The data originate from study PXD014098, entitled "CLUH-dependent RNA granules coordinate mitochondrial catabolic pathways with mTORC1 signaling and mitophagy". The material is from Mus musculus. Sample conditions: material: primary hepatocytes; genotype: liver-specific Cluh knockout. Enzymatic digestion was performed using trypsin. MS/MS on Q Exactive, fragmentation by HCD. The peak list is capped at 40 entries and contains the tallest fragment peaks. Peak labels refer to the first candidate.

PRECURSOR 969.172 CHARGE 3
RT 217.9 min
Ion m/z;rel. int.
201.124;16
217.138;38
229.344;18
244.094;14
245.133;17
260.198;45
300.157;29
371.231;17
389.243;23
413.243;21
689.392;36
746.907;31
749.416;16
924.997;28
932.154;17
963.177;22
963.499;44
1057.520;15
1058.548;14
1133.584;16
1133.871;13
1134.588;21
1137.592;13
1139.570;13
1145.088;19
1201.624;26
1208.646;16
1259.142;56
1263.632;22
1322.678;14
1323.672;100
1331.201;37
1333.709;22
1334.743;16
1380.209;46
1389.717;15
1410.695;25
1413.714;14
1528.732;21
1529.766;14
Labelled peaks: 260.20 y2 +LK, 389.24 y3 +E, 689.39 y12++, 746.91 y13++ +D, 925.00 y16++ +RAE, 1208.65 y21++, 1331.20 y24++ +GTS, 245.13 b2 +IM, 1057.52 b10, 1413.71 b13 +RAE, 1528.73 b14 +D, 1145.09 b21++, 1201.62 b22++ +L, 1259.14 b23++ +D, 1323.67 b24++ +E, 1380.21 b25++ +L, 371.23 y3-H2O, 1322.68 y24-NH3++, 217.14 a2, 963.18 precursor-H2O+++, 963.50 precursor-NH3+++, 201.12 internal SI
Best match: IMGTSPLQ(deam)IDRAEDRSIFSAVLDELK (medium, 80%)